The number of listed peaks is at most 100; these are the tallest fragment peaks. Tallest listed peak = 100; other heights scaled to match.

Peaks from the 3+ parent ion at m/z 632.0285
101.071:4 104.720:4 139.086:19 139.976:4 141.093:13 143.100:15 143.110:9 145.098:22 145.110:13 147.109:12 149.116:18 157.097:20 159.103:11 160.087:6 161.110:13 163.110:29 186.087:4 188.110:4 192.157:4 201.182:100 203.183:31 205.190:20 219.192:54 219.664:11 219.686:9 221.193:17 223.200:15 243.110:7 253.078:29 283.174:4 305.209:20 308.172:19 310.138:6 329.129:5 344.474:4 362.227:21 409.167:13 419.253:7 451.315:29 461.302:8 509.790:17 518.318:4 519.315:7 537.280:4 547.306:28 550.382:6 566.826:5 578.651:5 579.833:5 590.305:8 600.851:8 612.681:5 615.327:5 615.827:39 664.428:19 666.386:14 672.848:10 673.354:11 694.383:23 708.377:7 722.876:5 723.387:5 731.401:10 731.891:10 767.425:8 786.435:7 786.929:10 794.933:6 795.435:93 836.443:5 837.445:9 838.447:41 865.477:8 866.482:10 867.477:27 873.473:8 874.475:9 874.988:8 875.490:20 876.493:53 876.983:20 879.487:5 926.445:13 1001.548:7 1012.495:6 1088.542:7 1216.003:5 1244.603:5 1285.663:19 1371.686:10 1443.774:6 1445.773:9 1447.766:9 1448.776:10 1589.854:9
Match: (+304.21)-GGQFPARPDNVK(+304.21) [0.99]
Mods: an iTRAQ 8-plex tag on the N-terminus and an iTRAQ 8-plex tag on K12
Calculated monoisotopic mass: 1893.0682 Da
Precursor error: -2.4 ppm
Matched intensity: 24%
Bonds covered: 8 of 11
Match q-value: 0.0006
Neutral mass: 1893.064 Da
Cleavage: one end was not made by the enzyme
Order taken from the database: P5-R7, P8-D9
Assignments: 101.071 -> imm. Q | 305.209 -> intact tag | 362.227 -> b1 | 419.253 -> b2 | 451.315 -> y1 | 509.790 -> b7^2 | 519.315 -> a3 | 547.306 -> b3 | 550.382 -> y2 | 600.851 -> y8^2 | 615.827 -> b9^2 | 664.428 -> y3 | 666.386 -> a4 | 672.848 -> b10^2 | 673.354 -> b10^2 iso1 | 694.383 -> b4 | 876.493 -> y5 | 1001.548 -> b7-NH3 | 1443.774 -> b11

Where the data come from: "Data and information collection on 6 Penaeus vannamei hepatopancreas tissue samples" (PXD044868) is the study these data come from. The biological material was derived from Penaeus vannamei. Sample details: material: hepatopancreas; treatment: white spot syndrome virus infection; time: 12 h post infection. Cleavage enzyme: trypsin. Measured on Q Exactive HF.